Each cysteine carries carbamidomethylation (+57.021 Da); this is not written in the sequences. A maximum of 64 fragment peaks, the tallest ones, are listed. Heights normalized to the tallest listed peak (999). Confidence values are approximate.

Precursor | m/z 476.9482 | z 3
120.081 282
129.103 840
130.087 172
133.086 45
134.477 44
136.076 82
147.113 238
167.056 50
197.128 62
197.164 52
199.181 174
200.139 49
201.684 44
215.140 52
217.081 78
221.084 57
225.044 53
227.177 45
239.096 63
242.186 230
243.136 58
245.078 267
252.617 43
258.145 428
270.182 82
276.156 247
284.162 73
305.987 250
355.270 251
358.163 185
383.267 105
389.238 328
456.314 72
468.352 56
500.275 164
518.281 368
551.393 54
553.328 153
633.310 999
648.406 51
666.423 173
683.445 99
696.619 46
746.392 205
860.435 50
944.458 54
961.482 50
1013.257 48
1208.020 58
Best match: LKIITNIDELEK (confident)
Modifications: none
Chemical formula: C64H113N15O21
Intensity explained: 77%
Bond coverage: 10 of 11
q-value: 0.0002
Precursor neutral mass: 1427.823 Da
Peak annotations: y1-H2O+ = 129.10 | y1-NH3+ = 130.09 | y1+ = 147.11 | int. IT-H2O = 197.13 | int. II-CO = 199.18 | int. IT = 215.14 | int. DE-CO = 217.08 | int. II = 227.18 | b2+ = 242.19 | int. EL = 243.14 | int. DE = 245.08 | y2-H2O+ = 258.15 | y2+ = 276.16 | b3+ = 355.27 | int. IDE = 358.16 | y3+ = 389.24 | b4+ = 468.35 | y4-H2O+ = 500.28 | y4+ = 518.28 | b5-H2O+ = 551.39 | y5+ = 633.31 | b6-NH3+ = 666.42 | b6+ = 683.45 | y6+ = 746.39 | y7+ = 860.44 | y8-NH3+ = 944.46 | y8+ = 961.48

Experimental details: The analysed material came from Clostridioides difficile 630. Recorded for this sample: strain: 630; material: spores; extract: total spore proteins, urea 8 M. The protease used was trypsin. Spectra were recorded on Q Exactive HF using HCD fragmentation.